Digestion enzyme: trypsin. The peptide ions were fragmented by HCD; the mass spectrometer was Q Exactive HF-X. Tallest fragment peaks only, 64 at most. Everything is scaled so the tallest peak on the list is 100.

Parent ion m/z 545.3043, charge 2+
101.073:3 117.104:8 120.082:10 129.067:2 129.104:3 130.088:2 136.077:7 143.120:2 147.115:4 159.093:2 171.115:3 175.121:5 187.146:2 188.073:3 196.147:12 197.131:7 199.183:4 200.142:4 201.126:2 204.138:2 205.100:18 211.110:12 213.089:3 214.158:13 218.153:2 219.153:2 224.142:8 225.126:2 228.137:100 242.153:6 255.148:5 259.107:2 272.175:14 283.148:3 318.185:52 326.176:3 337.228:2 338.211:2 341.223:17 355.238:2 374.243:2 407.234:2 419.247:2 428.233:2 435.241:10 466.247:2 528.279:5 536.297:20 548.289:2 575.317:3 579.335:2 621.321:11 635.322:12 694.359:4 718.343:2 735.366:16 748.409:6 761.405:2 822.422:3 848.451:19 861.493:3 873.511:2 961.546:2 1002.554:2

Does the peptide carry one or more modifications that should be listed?
No, nothing to report.

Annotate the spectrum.
536.297 = prec-H2O++, 848.451 = y(6), 341.223 = internal LLN, 735.366 = y(5), 272.175 = y(2), 214.158 = a(2), 621.321 = y(4), 435.241 = y(3), 224.142 = b(2)-H2O, 136.077 = immonium Y, 242.153 = b(2), 255.148 = y(2)-NH3, 175.121 = y(1), 101.073 = a(1), 355.238 = b(3), 338.211 = b(3)-NH3, 718.343 = y(5)-NH3, 961.546 = y(7), 159.093 = immonium W, 225.126 = b(2)-NH3, 337.228 = b(3)-H2O

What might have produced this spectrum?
{"QLLNWYPR": "near certain"}

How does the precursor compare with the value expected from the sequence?
The calculated m/z is 545.2956, so the error is +15.9 ppm.

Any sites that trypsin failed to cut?
No missed cleavages.

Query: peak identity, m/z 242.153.
At m/z 242.153: b(2), corresponding to the first 2 residues (QL), charge 1+.